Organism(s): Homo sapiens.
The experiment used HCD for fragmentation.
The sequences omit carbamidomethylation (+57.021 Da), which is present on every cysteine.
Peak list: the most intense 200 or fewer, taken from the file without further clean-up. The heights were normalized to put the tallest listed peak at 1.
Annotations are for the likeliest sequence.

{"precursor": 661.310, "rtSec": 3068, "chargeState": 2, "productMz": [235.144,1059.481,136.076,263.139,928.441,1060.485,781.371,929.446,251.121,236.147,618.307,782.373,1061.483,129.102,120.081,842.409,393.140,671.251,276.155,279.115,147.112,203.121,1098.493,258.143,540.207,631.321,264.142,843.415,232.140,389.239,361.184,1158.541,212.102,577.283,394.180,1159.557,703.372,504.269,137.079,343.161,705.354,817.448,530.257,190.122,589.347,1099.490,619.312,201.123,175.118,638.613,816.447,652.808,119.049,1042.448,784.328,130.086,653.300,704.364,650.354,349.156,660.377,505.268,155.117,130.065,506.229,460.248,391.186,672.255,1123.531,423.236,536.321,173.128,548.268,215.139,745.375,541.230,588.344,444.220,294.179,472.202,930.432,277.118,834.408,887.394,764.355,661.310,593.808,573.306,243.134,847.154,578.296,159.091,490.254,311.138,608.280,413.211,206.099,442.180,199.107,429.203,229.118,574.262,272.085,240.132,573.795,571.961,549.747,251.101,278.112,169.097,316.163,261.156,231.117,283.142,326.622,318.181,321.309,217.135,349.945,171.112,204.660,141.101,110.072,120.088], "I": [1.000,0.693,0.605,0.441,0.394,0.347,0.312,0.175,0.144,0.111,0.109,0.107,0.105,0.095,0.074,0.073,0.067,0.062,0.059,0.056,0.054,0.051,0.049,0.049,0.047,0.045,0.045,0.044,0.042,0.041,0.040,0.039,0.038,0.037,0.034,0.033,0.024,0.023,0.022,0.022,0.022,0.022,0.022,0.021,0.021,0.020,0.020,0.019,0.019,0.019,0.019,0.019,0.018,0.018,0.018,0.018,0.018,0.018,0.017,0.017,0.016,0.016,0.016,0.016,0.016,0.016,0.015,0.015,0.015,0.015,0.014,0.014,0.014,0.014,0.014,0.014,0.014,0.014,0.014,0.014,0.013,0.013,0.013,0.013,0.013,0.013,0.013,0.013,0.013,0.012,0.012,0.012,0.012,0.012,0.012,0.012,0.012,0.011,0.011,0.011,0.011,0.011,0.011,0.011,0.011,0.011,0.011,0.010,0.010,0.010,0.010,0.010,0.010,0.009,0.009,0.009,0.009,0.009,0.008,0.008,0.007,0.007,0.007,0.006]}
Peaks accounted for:
y1	147.112
y2	276.155
y3	389.239
y4	504.269
y5	618.307
y6	781.371
y6^2+	391.186
y7	928.441
y8	1059.481
y9	1158.541
b2	263.139
b3	394.180
y1-H2O	129.102
y1-NH3	130.086
y2-H2O	258.143
y8-NH3	1042.448
a2	235.144
precursor^2+	661.310
int DI-CO	201.123
int VM-CO	203.121
int IE-CO	215.139
int DI	229.118
int VM	231.117
int IE	243.134
int MF-CO	251.121
int YN	278.112
int MF	279.115
int FY-CO	283.142
int FY	311.138
int NDI	343.161
int YND	393.140
int MFY	442.180
int NDIE	472.202
int FYND	540.207
immonium F	120.081
immonium Y	136.076
immonium Y M+1	137.079
a2 M+1	236.147
b2 M+1	264.142
y4 M+1	505.268
y5 M+1	619.312
y6 M+1	782.373
y7 M+1	929.446
y8 M+1	1060.485
y8 M+2	1061.483
Candidate sequences:
1. YVMFYNDIEK (99%)
Backbone bonds with an ion: 9 of 9 | From protein: Acyl-coenzyme A thioesterase THEM4 (THEM4, Q5T1C6) | Protein positions: 123-132 | Precursor neutral mass: 1320.605 Da | Stretches of unproven order: none